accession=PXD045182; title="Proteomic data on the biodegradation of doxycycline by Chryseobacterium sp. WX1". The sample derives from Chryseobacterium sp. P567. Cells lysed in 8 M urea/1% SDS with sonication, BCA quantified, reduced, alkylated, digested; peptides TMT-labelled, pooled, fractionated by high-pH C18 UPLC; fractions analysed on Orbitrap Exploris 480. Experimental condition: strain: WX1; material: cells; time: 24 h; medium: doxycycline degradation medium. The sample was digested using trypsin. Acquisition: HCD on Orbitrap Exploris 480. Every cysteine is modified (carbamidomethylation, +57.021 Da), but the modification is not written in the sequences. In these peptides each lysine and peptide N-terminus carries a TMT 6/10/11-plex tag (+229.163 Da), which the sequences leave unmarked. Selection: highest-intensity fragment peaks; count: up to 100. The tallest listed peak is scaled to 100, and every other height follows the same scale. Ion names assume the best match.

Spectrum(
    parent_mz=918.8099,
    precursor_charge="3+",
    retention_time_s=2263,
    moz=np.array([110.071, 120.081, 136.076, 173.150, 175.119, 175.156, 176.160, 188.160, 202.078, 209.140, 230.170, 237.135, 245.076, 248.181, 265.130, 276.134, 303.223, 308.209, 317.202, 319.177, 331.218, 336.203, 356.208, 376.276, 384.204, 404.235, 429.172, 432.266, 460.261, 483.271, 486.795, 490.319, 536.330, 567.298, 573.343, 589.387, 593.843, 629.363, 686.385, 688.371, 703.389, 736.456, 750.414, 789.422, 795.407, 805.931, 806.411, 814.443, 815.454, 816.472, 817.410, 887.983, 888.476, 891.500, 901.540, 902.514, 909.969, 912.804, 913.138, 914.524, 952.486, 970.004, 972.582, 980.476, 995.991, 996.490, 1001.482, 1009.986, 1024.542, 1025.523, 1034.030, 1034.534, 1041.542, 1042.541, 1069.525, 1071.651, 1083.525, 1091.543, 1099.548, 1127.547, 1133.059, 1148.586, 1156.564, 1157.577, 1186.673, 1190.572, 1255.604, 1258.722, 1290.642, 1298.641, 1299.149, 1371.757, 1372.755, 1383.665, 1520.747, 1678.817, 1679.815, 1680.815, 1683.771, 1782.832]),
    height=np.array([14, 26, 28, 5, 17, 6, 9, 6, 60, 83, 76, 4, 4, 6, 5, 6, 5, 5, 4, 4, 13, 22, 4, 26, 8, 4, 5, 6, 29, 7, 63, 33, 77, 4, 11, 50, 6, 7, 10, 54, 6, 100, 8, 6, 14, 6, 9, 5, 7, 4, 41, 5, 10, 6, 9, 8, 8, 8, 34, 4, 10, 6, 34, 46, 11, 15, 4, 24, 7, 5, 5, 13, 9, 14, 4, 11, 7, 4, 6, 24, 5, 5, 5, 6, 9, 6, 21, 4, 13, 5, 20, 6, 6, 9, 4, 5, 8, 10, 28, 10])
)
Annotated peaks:
110.071,immonium H
120.081,immonium F
136.076,immonium Y
209.140,int VH-CO
230.170,tag ion
237.135,int VH
245.076,int DE
276.134,int FQ
303.223,a1
331.218,b1
384.204,int VHF
429.172,int QNAD
432.266,a2
460.261,b2
483.271,int VHFV
486.795,y6++
536.330,y7++
573.343,b3
589.387,y3
593.843,y8++
629.363,y9++
686.385,y10++
688.371,b4
750.414,y11++
789.422,a5
805.931,y12-NH3++
814.443,y12++
817.410,b5
887.983,y13++
912.804,precursor-H2O+++
913.138,precursor-NH3+++
952.486,a6
972.582,y6
980.476,b6
1025.523,y15-NH3++
1034.030,y15++
1071.651,y7
1083.525,b16++
1091.543,y16++
1099.548,a7
1127.547,b7
1186.673,y8
1255.604,b8
1371.757,y10
1372.755,y10 13C
1383.665,b9
1683.771,b12
1782.832,b13
Proposed sequence: TELDEYFQQNADVHFVNKV (high) or TELDEYFQQNADVHVFNKV (very low)
These differ by one swap of neighbours.
Mods: only the fixed ones; Theoretical neutral mass: 2753.4066 Da; Precursor mass error: +0.4 ppm; Intensity explained: 61%; Cleavages seen: 14 of 18; Order taken from the database: H14-V16, N17-V19